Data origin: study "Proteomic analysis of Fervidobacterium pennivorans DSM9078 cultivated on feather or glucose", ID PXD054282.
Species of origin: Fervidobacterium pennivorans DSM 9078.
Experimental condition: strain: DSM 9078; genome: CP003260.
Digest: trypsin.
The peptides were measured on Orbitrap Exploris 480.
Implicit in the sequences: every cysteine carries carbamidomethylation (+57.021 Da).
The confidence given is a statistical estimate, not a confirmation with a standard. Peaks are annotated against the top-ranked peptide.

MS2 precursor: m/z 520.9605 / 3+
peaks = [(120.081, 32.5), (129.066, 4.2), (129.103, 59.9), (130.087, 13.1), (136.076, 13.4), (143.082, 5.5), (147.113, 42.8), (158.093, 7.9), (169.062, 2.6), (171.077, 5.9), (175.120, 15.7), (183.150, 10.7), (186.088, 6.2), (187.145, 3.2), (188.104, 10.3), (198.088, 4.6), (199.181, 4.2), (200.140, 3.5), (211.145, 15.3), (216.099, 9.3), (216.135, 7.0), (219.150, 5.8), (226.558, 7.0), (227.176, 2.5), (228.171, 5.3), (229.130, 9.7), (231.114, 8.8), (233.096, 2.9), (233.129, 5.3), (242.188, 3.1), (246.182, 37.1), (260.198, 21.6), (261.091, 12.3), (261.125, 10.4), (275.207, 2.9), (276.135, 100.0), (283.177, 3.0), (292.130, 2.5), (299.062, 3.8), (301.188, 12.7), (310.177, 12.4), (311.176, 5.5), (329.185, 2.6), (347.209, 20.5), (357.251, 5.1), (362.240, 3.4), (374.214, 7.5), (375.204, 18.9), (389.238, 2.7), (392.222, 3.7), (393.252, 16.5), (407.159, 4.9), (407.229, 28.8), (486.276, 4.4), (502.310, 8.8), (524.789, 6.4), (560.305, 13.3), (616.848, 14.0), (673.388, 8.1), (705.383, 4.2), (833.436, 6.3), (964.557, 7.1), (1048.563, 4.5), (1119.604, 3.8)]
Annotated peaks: 147.113 [y1] | 275.207 [y2] | 362.240 [y3] | 705.383 [y6] | 833.436 [y7] | 1048.563 [y9] | 524.789 [y9^2] | 1119.604 [y10] | 560.305 [y10^2] | 616.848 [y11^2] | 673.388 [y12^2] | 216.099 [b2] | 329.185 [b3] | 129.103 [y1-H2O] | 130.087 [y1-NH3] | 198.088 [b2-H2O] | 311.176 [b3-H2O] | 188.104 [a2] | 301.188 [a3]
Call: NTLLASKQDEVSKK, 0.90
Share of listed intensity explained: 30%; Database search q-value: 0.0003; Protein: PpiC domain-containing protein (Ferpe_0049, H9U9L8); Residues: 291-304; Taxon: Fervidobacterium pennivorans; Order not fixed by the main ion series: N1-T2, S6-K7, D9-V11